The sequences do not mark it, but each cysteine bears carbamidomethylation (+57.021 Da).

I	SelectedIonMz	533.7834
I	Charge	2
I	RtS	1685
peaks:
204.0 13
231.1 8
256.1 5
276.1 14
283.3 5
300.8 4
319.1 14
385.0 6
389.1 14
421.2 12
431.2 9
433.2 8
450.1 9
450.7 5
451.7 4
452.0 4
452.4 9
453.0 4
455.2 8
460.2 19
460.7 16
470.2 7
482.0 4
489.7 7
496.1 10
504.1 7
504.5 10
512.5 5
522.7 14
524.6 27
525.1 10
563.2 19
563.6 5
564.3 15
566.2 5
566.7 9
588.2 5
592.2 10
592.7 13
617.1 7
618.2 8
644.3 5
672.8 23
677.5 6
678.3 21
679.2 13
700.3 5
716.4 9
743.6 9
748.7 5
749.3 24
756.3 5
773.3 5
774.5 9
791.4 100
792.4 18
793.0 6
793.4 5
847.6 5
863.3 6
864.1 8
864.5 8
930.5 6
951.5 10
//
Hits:
1. FKIDLMN(deam)GK [very strong, 98%]
Modifications: deamidation on N7
Chemical formula: C48H79N11O14S
Calculated monoisotopic mass: 1065.5529 Da
Precursor error: -0.6 ppm
Share of listed intensity explained: 41%
Bond coverage: 7 of 8
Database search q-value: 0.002
Measured neutral mass: 1065.552 Da
Explained peaks:
y7 791.4
precursor-H2O++ 524.6
y6 678.3
y5 563.2
y8++ 460.2
y7 iso1 792.4
b3 389.1
b2 276.1
y3 319.1
y2 204.0
y4 450.1
y4-NH3 433.2
b7 863.3
y7-H2O 773.3

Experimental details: The sample is from Dyscophus guineti. Cleaved with trypsin. The spectra were recorded on Q Exactive. The fragment scans are low resolution (about ±0.5 m/z).